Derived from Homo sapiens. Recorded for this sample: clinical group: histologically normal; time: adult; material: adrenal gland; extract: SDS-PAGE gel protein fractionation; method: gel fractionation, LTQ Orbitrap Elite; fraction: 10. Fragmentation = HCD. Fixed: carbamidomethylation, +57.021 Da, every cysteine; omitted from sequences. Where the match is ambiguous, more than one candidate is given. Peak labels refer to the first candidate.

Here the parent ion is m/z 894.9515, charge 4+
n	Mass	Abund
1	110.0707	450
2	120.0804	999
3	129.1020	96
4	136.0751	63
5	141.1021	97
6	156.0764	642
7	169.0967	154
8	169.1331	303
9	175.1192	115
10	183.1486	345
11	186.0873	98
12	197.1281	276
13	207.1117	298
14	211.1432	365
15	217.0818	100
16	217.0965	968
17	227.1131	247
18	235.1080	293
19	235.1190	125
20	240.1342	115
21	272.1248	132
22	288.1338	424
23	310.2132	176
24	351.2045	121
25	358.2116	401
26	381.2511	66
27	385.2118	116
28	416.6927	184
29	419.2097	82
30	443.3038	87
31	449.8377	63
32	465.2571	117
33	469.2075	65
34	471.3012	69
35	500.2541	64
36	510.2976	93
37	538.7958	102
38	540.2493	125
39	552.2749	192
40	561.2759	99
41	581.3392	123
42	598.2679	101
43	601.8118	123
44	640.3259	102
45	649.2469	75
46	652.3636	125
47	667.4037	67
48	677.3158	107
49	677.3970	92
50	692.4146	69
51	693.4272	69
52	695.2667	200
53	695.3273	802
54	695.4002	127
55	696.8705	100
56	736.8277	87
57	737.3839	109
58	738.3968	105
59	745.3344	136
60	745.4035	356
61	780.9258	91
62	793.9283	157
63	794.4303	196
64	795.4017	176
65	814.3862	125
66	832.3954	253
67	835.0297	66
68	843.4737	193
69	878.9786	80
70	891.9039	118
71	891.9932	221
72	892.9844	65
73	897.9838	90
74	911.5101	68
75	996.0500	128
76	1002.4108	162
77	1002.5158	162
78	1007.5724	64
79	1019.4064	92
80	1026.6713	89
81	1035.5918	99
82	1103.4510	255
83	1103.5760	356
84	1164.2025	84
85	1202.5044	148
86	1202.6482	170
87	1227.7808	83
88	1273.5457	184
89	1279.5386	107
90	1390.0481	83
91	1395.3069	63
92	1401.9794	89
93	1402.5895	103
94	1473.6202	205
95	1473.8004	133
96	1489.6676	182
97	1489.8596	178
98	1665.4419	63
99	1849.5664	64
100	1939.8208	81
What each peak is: y1 = 156.0764, y2 = 227.1131, y5 = 598.2679, y6 = 695.3273, y7++ = 416.6927, y10++ = 552.2749, y11++ = 601.8118, b2 = 235.1080, y6-H2O = 677.3158, b2-H2O = 217.0965, b3-H2O = 288.1338, a2 = 207.1117, int AEA = 272.1248, int PVL = 310.2132, int PLF = 358.2116, int PVLA = 381.2511, int LAEA = 385.2118, int PNQE = 469.2075, int PLFL = 471.3012, int PVLAE = 510.2976, imm(H) = 110.0707, imm(F) = 120.0804
Candidate: FSAPLFLSHPHFLNADPVLAEAVTGLHPNQEAH
Chance of being right: 60%
Neutral mass: 3575.777 Da